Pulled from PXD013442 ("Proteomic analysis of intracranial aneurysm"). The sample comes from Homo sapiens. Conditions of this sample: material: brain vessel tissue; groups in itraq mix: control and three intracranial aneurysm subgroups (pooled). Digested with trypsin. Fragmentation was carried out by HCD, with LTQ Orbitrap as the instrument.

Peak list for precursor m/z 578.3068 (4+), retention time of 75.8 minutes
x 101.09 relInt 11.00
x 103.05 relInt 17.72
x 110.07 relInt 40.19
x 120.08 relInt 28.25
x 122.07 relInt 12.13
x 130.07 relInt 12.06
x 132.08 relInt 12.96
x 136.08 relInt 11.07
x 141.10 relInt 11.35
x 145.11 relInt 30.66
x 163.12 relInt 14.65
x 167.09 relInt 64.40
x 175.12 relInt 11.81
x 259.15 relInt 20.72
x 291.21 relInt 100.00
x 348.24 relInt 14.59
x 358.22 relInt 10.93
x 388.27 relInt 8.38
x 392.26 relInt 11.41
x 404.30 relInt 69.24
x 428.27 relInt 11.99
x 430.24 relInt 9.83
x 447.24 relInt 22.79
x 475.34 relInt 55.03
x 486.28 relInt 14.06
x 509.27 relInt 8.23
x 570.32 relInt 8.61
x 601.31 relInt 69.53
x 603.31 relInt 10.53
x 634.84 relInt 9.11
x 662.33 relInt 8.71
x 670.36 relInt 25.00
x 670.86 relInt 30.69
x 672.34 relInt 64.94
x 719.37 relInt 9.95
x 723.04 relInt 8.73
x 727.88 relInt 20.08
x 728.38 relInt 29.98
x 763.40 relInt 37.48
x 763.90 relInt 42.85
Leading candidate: [+144.1021]-NVQDAIADAEQRGEH[+57.0215]ALK[+144.1021] (prob. 50%); else [+144.1021]-NVQDAIADAEQRGE[+57.0215]HALK[+144.1021] (prob. 15%)
The peaks do not settle the modification site.
Neutral mass: 2309.198 Da
Peak annotations, taking the likeliest candidate:
291.21  y1
404.30  y2
475.34  y3
570.32  y8^2+
634.84  y9^2+
670.36  y10^2+
447.24  y10^3+
727.88  y11^2+
763.40  y12^2+
509.27  y12^3+
259.15  b1
358.22  b2
486.28  b3
601.31  b4
672.34  b5
719.37  b12-H2O^2+
110.07  imm(H)
145.11  tag ion
670.86  y10^2+ iso1
728.38  y11^2+ iso1
763.90  y12^2+ iso1